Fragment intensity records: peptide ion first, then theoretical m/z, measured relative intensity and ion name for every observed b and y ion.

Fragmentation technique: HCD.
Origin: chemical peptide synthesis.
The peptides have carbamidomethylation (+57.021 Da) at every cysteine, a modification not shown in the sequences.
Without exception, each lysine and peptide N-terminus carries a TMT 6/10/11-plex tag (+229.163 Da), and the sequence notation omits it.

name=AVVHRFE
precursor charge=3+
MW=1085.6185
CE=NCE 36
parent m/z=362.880
n | m/z | Rel. Int. | label
---: | ---: | ---: | ---:
1 | 148.060 | 20 | y(1)
2 | 294.648 | 70 | y(4) 2+
3 | 295.129 | 10 | y(2)
4 | 301.207 | 999 | b(1)
5 | 318.705 | 10 | b(4) 2+
6 | 400.276 | 659 | b(2)
7 | 451.230 | 190 | y(3)
8 | 499.344 | 150 | b(3)
9 | 588.289 | 320 | y(4)
10 | 636.403 | 10 | b(4)
11 | 687.357 | 70 | y(5)
12 | 786.426 | 20 | y(6)

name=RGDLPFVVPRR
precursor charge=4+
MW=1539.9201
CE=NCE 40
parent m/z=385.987
n | m/z | Rel. Int. | label
---: | ---: | ---: | ---:
1 | 175.119 | 340 | y(1)
2 | 193.639 | 30 | b(1) 2+
3 | 214.640 | 50 | y(3) 2+
4 | 222.150 | 20 | b(2) 2+
5 | 264.174 | 30 | y(4) 2+
6 | 279.664 | 999 | b(3) 2+
7 | 313.708 | 20 | y(5) 2+
8 | 331.220 | 10 | y(2)
9 | 336.206 | 340 | b(4) 2+
10 | 384.732 | 340 | b(5) 2+
11 | 387.243 | 80 | y(6) 2+
12 | 428.273 | 130 | y(3)
13 | 435.769 | 100 | y(7) 2+
14 | 458.266 | 170 | b(6) 2+
15 | 492.311 | 10 | y(8) 2+
16 | 507.800 | 20 | b(7) 2+
17 | 527.341 | 40 | y(4)
18 | 558.320 | 60 | b(3)
19 | 626.410 | 30 | y(5)
20 | 671.404 | 40 | b(4)
21 | 773.478 | 20 | y(6)
22 | 915.525 | 20 | b(6)

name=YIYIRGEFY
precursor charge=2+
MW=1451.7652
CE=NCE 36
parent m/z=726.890
n | m/z | Rel. Int. | label
---: | ---: | ---: | ---:
1 | 182.081 | 280 | y(1)
2 | 329.150 | 190 | y(2)
3 | 393.234 | 579 | b(1)
4 | 469.787 | 240 | b(5) 2+
5 | 506.318 | 480 | b(2)
6 | 562.819 | 370 | b(7) 2+
7 | 669.381 | 999 | b(3)
8 | 671.315 | 140 | y(5)
9 | 782.465 | 470 | b(4)
10 | 784.399 | 180 | y(6)
11 | 947.462 | 400 | y(7)
12 | 1060.546 | 739 | y(8)

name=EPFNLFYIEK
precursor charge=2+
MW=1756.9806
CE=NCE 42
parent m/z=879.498
n | m/z | Rel. Int. | label
---: | ---: | ---: | ---:
1 | 359.213 | 999 | b(1)
2 | 376.276 | 569 | y(1)
3 | 456.266 | 170 | b(2)
4 | 505.318 | 440 | y(2)
5 | 603.334 | 150 | b(3)
6 | 618.402 | 300 | y(3)
7 | 717.377 | 519 | b(4)
8 | 781.466 | 320 | y(4)
9 | 830.461 | 280 | b(5)
10 | 928.534 | 180 | y(5)
11 | 977.529 | 180 | b(6)
12 | 1041.618 | 50 | y(6)
13 | 1140.593 | 70 | b(7)
14 | 1155.661 | 40 | y(7)
15 | 1253.677 | 20 | b(8)
16 | 1302.729 | 10 | y(8)
17 | 1399.782 | 50 | y(9)

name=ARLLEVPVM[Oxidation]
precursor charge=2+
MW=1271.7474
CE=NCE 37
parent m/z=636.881
n | m/z | Rel. Int. | label
---: | ---: | ---: | ---:
1 | 166.053 | 300 | y(1)
2 | 265.122 | 100 | y(2)
3 | 342.242 | 30 | b(4) 2+
4 | 362.174 | 220 | y(3)
5 | 406.763 | 619 | b(5) 2+
6 | 456.297 | 390 | b(6) 2+
7 | 457.308 | 40 | b(2)
8 | 461.243 | 20 | y(4)
9 | 504.824 | 909 | b(7) 2+
10 | 554.358 | 330 | b(8) 2+
11 | 570.393 | 10 | b(3)
12 | 683.477 | 50 | b(4)
13 | 812.519 | 999 | b(5)
14 | 911.588 | 569 | b(6)
15 | 1008.640 | 20 | b(7)
16 | 1107.709 | 60 | b(8)

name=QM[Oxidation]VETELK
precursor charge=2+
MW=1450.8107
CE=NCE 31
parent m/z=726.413
n | m/z | Rel. Int. | label
---: | ---: | ---: | ---:
1 | 358.229 | 999 | b(1)
2 | 376.276 | 809 | y(1)
3 | 489.360 | 779 | y(2)
4 | 505.264 | 250 | b(2)
5 | 604.333 | 320 | b(3)
6 | 618.402 | 300 | y(3)
7 | 719.450 | 819 | y(4)
8 | 733.375 | 460 | b(4)
9 | 834.423 | 160 | b(5)
10 | 848.493 | 559 | y(5)
11 | 947.561 | 410 | y(6)
12 | 963.465 | 440 | b(6)
13 | 1076.550 | 280 | b(7)
14 | 1094.596 | 410 | y(7)

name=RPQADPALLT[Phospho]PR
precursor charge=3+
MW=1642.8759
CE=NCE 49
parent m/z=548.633
n | m/z | Rel. Int. | label
---: | ---: | ---: | ---:
1 | 175.119 | 589 | y(1)
2 | 193.639 | 20 | b(1) 2+
3 | 242.166 | 30 | b(2) 2+
4 | 272.172 | 729 | y(2)
5 | 306.195 | 60 | b(3) 2+
6 | 341.714 | 20 | b(4) 2+
7 | 386.271 | 80 | b(1)
8 | 399.227 | 999 | b(5) 2+
9 | 447.753 | 220 | b(6) 2+
10 | 483.272 | 160 | b(7) 2+
11 | 483.324 | 110 | b(2)
12 | 539.814 | 50 | b(8) 2+
13 | 611.383 | 20 | b(3)
14 | 682.420 | 20 | b(4)
15 | 797.447 | 160 | b(5)
16 | 965.537 | 60 | b(7)

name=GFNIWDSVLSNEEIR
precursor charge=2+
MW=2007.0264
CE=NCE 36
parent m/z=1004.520
n | m/z | Rel. Int. | label
---: | ---: | ---: | ---:
1 | 175.119 | 749 | y(1)
2 | 287.192 | 549 | b(1)
3 | 288.203 | 999 | y(2)
4 | 417.246 | 270 | y(3)
5 | 434.260 | 410 | b(2)
6 | 546.288 | 70 | y(4)
7 | 548.303 | 989 | b(3)
8 | 660.331 | 50 | y(5)
9 | 661.387 | 519 | b(4)
10 | 747.363 | 130 | y(6)
11 | 847.466 | 110 | b(5)
12 | 860.447 | 100 | y(7)
13 | 959.516 | 50 | y(8)
14 | 962.493 | 420 | b(6)
15 | 1046.548 | 569 | y(9)
16 | 1049.525 | 150 | b(7)
17 | 1148.594 | 90 | b(8)
18 | 1161.575 | 110 | y(10)
19 | 1261.678 | 40 | b(9)
20 | 1347.654 | 50 | y(11)

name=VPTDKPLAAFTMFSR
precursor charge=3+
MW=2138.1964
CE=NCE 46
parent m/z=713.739
n | m/z | Rel. Int. | label
---: | ---: | ---: | ---:
1 | 175.119 | 569 | y(1)
2 | 262.151 | 100 | y(2)
3 | 321.157 | 20 | y(5) 2+
4 | 329.239 | 999 | b(1)
5 | 409.219 | 60 | y(3)
6 | 426.291 | 20 | b(2)
7 | 500.316 | 190 | b(5) 2+
8 | 527.339 | 20 | b(3)
9 | 540.260 | 80 | y(4)
10 | 548.842 | 20 | b(6) 2+
11 | 605.384 | 80 | b(7) 2+
12 | 640.903 | 100 | b(8) 2+
13 | 641.308 | 50 | y(5)
14 | 642.366 | 220 | b(4)
15 | 676.421 | 90 | b(9) 2+
16 | 749.426 | 80 | y(11) 2+
17 | 788.376 | 50 | y(6)
18 | 859.413 | 70 | y(7)
19 | 905.990 | 30 | y(14) 2+
20 | 930.450 | 80 | y(8)
21 | 1043.534 | 40 | y(9)
22 | 1140.587 | 160 | y(10)

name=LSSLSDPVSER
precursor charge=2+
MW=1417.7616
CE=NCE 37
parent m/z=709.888
n | m/z | Rel. Int. | label
---: | ---: | ---: | ---:
1 | 175.119 | 180 | y(1)
2 | 304.162 | 20 | y(2)
3 | 343.254 | 120 | b(1)
4 | 391.194 | 20 | y(3)
5 | 430.286 | 60 | b(2)
6 | 517.318 | 90 | b(3)
7 | 587.315 | 999 | y(5)
8 | 630.402 | 60 | b(4)
9 | 717.434 | 50 | b(5)
10 | 789.374 | 10 | y(7)
11 | 832.461 | 450 | b(6)
12 | 929.514 | 20 | b(7)
13 | 989.490 | 20 | y(9)
14 | 1028.583 | 10 | b(8)
15 | 1076.522 | 50 | y(10)
16 | 1244.657 | 10 | b(10)

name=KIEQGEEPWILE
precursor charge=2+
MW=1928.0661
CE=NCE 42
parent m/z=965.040
n | m/z | Rel. Int. | label
---: | ---: | ---: | ---:
1 | 148.060 | 90 | y(1)
2 | 261.145 | 150 | y(2)
3 | 572.342 | 999 | b(6) 2+
4 | 587.428 | 440 | b(1)
5 | 636.864 | 739 | b(7) 2+
6 | 685.390 | 579 | b(8) 2+
7 | 700.512 | 120 | b(2)
8 | 778.430 | 20 | b(9) 2+
9 | 829.555 | 160 | b(3)
10 | 957.613 | 100 | b(4)
11 | 1014.635 | 90 | b(5)
12 | 1143.677 | 170 | b(6)
13 | 1272.720 | 120 | b(7)

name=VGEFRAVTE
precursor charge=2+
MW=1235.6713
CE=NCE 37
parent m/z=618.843
n | m/z | Rel. Int. | label
---: | ---: | ---: | ---:
1 | 148.060 | 162 | y(1)
2 | 249.108 | 450 | y(2)
3 | 329.239 | 275 | b(1)
4 | 386.260 | 137 | b(2)
5 | 409.740 | 512 | b(5) 2+
6 | 445.258 | 125 | b(6) 2+
7 | 494.793 | 137 | b(7) 2+
8 | 515.303 | 961 | b(3)
9 | 545.316 | 212 | b(8) 2+
10 | 575.315 | 75 | y(5)
11 | 662.371 | 287 | b(4)
12 | 722.383 | 924 | y(6)
13 | 889.509 | 75 | b(6)
14 | 908.447 | 999 | y(8)

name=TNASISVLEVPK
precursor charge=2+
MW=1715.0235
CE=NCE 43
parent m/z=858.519
n | m/z | Rel. Int. | label
---: | ---: | ---: | ---:
1 | 331.218 | 140 | b(1)
2 | 376.276 | 210 | y(1)
3 | 445.261 | 200 | b(2)
4 | 473.328 | 999 | y(2)
5 | 516.298 | 220 | b(3)
6 | 572.397 | 90 | y(3)
7 | 603.330 | 360 | b(4)
8 | 701.440 | 30 | y(4)
9 | 716.414 | 150 | b(5)
10 | 803.446 | 260 | b(6)
11 | 814.524 | 30 | y(5)
12 | 902.514 | 130 | b(7)
13 | 1000.624 | 10 | y(7)
14 | 1015.599 | 100 | b(8)
15 | 1144.641 | 120 | b(9)
16 | 1243.710 | 20 | b(10)

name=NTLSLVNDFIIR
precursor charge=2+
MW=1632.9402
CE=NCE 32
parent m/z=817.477
n | m/z | Rel. Int. | label
---: | ---: | ---: | ---:
1 | 175.119 | 400 | y(1)
2 | 288.203 | 60 | y(2)
3 | 344.213 | 270 | b(1)
4 | 401.287 | 40 | y(3)
5 | 445.261 | 260 | b(2)
6 | 548.355 | 999 | y(4)
7 | 558.345 | 290 | b(3)
8 | 645.377 | 220 | b(4)
9 | 663.382 | 40 | y(5)
10 | 758.461 | 270 | b(5)
11 | 777.425 | 110 | y(6)
12 | 857.529 | 230 | b(6)
13 | 876.494 | 120 | y(7)
14 | 971.572 | 70 | b(7)
15 | 989.578 | 120 | y(8)
16 | 1076.610 | 330 | y(9)
17 | 1086.599 | 689 | b(8)
18 | 1189.694 | 180 | y(10)
19 | 1233.668 | 180 | b(9)
20 | 1290.742 | 200 | y(11)
21 | 1346.752 | 130 | b(10)
22 | 1459.836 | 110 | b(11)